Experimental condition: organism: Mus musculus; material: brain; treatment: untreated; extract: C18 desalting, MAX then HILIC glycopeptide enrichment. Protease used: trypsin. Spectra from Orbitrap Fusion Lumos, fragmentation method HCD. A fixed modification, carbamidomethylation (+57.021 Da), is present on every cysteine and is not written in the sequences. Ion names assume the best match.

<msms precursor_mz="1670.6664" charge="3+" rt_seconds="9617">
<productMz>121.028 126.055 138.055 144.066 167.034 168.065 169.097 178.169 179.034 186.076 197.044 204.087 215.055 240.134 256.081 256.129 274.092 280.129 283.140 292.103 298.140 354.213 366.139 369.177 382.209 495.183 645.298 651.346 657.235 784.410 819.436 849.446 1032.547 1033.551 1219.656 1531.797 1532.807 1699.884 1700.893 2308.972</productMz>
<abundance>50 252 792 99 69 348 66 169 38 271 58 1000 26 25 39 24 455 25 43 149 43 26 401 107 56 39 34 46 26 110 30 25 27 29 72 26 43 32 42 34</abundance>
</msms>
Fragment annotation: none
Sequences that fit: no reliable match